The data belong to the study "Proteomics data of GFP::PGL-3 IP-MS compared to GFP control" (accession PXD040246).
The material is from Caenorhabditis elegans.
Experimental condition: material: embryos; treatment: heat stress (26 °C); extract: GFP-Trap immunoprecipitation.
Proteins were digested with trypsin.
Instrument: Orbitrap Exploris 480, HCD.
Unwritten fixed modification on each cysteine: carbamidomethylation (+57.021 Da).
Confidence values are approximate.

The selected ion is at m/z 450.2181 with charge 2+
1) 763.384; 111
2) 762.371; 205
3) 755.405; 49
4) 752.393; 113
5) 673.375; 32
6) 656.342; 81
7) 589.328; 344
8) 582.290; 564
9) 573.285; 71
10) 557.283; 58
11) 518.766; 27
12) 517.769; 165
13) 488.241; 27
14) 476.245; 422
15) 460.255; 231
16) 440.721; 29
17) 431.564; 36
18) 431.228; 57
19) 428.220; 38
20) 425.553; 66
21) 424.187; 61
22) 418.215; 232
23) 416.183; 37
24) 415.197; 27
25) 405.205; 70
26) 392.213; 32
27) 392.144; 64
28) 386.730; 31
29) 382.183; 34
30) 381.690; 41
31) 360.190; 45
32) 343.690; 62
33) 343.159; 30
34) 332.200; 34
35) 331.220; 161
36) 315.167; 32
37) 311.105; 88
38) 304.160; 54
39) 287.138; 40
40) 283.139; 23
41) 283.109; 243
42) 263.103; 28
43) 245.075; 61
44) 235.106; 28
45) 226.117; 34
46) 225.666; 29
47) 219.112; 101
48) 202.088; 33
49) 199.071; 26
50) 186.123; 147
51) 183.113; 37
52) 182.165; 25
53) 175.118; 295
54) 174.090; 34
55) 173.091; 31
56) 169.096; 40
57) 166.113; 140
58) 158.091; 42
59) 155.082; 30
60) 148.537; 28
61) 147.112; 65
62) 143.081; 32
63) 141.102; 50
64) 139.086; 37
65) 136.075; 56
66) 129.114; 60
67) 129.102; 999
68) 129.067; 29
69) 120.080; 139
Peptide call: M(ox)YIATER, probability 99%
PTMs: oxidation on M1
Elemental formula: C38H62N10O13S
Calculated monoisotopic mass: 898.4219 Da
Error: -0.2 ppm
Explained intensity: 33%
Source protein: AP-1 complex subunit gamma (apg-1, Q8WQB3)
Position in protein: 426-432
Taxon: Caenorhabditis elegans
Labelled peaks:
129.114  Imm-R
136.075  Imm-Y
158.091  y1-NH3
175.118  y1
283.109  a2
287.138  y2-NH3
304.160  y2
311.105  b2
360.190  b3-CH4SO
405.205  y3
418.215  precursor-CH4SO(2+)
424.187  b3
431.228  b4-CH4SO
476.245  y4
589.328  y5
752.393  y6